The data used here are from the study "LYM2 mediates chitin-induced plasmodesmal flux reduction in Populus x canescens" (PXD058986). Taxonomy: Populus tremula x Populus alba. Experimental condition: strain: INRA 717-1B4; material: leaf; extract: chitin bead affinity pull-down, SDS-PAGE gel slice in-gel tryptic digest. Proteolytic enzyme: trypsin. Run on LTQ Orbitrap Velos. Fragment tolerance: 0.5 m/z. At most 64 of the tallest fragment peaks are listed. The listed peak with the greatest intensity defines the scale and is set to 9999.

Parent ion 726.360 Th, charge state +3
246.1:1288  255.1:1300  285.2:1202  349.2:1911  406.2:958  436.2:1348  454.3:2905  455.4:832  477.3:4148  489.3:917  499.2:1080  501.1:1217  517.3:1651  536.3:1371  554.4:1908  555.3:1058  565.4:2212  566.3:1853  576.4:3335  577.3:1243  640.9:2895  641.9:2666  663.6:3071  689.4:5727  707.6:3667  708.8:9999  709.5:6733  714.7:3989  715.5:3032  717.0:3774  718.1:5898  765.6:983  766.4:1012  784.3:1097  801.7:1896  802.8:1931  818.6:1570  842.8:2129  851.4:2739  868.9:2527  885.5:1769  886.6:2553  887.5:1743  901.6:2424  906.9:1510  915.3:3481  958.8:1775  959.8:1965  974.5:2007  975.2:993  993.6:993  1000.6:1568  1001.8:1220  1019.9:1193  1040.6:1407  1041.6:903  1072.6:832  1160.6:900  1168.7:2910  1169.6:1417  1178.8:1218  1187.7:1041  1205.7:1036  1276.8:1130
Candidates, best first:
1. TEELNKE[Carbamidomethyl]VASNSELVQSSR 60%
2. TEE[Carbamidomethyl]LNKEVASNSELVQSSR 10%
3. TEELNK[Carbamidomethyl]EVASNSELVQSSR 10%
4. [Carbamidomethyl]-TEELNKEVASNSELVQSSR 10%
Neutral mass: 2176.058 Da
Matched peaks (first sequence): 349.2 = y3, 477.3 = y4, 501.1 = b8^2, 536.3 = b9^2, 576.4 = y5, 577.3 = y5 M+1, 689.4 = y6, 801.7 = b14^2, 818.6 = y7, 851.4 = b15^2, 901.6 = b7, 915.3 = b16^2, 958.8 = b17^2, 974.5 = y17^2, 1000.6 = b8, 1001.8 = b8 M+1, 1276.8 = y12